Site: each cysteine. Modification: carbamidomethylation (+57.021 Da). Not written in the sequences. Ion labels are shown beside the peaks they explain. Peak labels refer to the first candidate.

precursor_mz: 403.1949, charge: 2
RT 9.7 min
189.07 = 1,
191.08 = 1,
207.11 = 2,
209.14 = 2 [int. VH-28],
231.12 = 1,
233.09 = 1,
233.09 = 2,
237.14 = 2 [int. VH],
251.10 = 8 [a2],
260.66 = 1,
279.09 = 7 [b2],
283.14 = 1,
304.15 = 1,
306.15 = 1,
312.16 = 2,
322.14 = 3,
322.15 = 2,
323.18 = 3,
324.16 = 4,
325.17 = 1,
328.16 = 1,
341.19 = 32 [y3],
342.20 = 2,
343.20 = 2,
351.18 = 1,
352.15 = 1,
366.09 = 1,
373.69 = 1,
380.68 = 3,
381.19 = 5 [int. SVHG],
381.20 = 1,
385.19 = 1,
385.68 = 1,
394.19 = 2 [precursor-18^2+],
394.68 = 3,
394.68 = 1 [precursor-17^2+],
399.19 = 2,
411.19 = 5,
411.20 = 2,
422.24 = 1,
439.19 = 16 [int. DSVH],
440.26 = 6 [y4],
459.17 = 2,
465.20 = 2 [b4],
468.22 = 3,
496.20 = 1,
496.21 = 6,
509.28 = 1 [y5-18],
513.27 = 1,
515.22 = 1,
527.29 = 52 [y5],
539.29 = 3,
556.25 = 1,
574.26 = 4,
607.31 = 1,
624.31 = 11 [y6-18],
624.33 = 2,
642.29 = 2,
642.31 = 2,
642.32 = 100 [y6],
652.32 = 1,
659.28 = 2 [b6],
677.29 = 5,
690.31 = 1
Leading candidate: YDSVHGK
Estimated confidence: near certain, 99%
Modified residues: none
Molecular formula: C35H52N10O12
Share of listed intensity explained: 72%
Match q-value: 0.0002
Taxon: Candidatus Lokiarchaeum
Order taken from the database: H5-G6

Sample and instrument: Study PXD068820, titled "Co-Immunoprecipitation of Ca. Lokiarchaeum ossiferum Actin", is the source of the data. Species sampled: Candidatus Lokiarchaeum ossiferum. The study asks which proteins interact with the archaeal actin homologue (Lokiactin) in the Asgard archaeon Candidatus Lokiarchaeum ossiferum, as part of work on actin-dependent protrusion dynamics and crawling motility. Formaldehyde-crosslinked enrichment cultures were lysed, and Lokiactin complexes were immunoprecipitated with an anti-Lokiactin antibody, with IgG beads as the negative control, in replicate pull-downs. Experimental condition: material: formaldehyde-crosslinked cell lysate; treatment: IgG beads (control); extract: immunoprecipitation, on-bead digest. The peptides result from digestion with trypsin. Data were collected on timsTOF HT.